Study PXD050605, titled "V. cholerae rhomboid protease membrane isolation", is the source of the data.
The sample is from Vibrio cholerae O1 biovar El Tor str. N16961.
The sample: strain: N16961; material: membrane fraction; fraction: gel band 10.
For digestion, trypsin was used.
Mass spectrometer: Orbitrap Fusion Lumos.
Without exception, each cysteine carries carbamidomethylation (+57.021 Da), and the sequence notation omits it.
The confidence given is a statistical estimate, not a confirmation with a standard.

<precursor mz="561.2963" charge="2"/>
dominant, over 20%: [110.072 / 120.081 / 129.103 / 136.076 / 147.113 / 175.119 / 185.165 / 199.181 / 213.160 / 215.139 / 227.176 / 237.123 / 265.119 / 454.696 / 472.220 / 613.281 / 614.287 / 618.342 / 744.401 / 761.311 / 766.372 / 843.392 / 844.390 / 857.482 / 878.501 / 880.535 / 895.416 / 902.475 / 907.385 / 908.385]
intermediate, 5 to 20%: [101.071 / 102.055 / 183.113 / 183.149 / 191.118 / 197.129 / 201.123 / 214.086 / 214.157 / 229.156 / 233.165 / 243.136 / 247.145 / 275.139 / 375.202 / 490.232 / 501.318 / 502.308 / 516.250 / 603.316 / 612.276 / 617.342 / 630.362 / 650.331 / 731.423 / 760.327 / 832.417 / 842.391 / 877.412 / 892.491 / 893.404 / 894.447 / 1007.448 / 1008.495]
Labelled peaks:
175.119,y1 +R
375.202,y3 +AE
490.232,y4 +D
603.316,y5 +I
766.372,y6 +Y
895.416,y7 +E
1008.495,y8 +L
227.176,b2 +LL
472.220,y4-18
877.412,y7-18
199.181,a2
102.055,Imm-E
136.076,Imm-Y
Proposed peptides:
1. LLEYIDAER, very high, 99%
Molecular formula: C50H80N12O17 | Calculated monoisotopic mass: 1120.5764 Da | Explained intensity: 24% | Backbone bonds with an ion: 7 of 8 | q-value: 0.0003